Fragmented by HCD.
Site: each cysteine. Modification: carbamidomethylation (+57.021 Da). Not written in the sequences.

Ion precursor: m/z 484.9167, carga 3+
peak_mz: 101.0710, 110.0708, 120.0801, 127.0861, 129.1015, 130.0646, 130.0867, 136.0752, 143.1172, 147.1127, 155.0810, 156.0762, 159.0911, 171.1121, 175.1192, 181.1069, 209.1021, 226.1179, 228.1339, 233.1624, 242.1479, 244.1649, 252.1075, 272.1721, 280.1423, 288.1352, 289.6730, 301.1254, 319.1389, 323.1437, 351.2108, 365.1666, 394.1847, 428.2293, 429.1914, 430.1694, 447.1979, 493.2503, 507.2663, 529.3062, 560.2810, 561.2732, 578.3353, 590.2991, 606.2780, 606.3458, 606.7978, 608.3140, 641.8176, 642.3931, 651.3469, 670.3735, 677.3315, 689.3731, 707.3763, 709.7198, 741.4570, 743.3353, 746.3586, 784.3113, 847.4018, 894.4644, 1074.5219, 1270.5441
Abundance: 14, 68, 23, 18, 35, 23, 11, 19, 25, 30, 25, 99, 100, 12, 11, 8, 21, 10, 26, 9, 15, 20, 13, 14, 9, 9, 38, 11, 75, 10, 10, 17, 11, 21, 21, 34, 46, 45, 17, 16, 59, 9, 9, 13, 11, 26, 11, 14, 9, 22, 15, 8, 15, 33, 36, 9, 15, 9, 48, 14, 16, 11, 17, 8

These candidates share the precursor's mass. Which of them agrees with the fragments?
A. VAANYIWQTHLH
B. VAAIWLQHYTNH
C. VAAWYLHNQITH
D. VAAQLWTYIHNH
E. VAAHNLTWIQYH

E fits best.

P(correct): 99%
Interpreted peaks: {"101.0710": "Imm-Q", "110.0708": "Imm-H", "136.0752": "Imm-Y", "143.1172": "a2+", "156.0762": "y1+", "159.0911": "Imm-W", "171.1121": "b2+", "181.1069": "int. AH-CO", "209.1021": "int. AH", "228.1339": "int. NL", "242.1479": "b3+", "252.1075": "int. HN", "288.1352": "int. TW", "319.1389": "y2+", "323.1437": "int. AHN", "365.1666": "y5-NH3++", "394.1847": "int. AAHN", "428.2293": "int. WIQ", "430.1694": "y3-NH3+", "447.1979": "y3+", "493.2503": "b5+", "560.2810": "y4+", "641.8176": "y10++", "677.3315": "y11++", "689.3731": "b7-H2O+", "707.3763": "b7+", "746.3586": "y5+", "847.4018": "y6+", "1074.5219": "y8+"}